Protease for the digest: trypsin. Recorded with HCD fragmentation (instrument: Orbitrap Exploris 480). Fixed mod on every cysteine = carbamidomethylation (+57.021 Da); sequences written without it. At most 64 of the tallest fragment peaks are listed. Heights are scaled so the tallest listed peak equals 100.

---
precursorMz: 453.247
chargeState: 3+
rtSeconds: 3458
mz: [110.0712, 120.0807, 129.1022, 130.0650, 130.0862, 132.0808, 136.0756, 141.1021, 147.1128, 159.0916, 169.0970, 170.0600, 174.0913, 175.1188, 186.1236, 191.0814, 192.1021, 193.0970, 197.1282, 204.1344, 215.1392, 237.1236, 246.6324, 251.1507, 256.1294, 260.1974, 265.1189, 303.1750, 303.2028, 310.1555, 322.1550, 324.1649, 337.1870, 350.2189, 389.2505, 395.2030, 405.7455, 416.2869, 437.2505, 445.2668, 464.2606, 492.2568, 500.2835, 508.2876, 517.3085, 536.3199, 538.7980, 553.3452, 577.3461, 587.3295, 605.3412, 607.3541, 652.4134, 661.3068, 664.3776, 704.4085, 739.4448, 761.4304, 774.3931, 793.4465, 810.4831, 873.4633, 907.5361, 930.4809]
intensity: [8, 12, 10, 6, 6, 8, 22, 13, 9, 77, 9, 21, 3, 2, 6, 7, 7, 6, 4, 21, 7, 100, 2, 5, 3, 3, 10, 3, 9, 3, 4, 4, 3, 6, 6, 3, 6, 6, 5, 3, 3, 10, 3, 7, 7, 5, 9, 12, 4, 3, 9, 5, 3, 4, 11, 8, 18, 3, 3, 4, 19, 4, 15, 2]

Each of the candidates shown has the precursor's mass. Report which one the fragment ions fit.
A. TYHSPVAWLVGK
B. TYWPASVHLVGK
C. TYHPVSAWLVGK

Pick B, TYWPASVHLVGK.

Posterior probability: 0.99
Fragment assignments: 237.12 = a2, 159.09 = immonium W, 136.08 = immonium Y, 204.13 = y2, 810.48 = y8, 739.44 = y7, 907.54 = y9, 141.10 = internal PA-CO, 553.35 = y5, 129.10 = y1-H2O, 265.12 = b2, 492.26 = internal PASVH, 169.10 = internal PA, 538.80 = y10-NH3(2+), 605.34 = internal PASVHL, 147.11 = y1, 303.20 = y3, 110.07 = immonium H, 416.29 = y4, 130.09 = y1-NH3, 350.22 = internal VHL, 405.75 = y8(2+), 186.12 = y2-H2O, 437.25 = internal SVHL, 251.15 = internal HL, 536.32 = y5-NH3, 324.16 = internal SVH, 395.20 = internal ASVH, 652.41 = y6, 256.13 = internal PAS, 445.27 = y9-H2O(2+)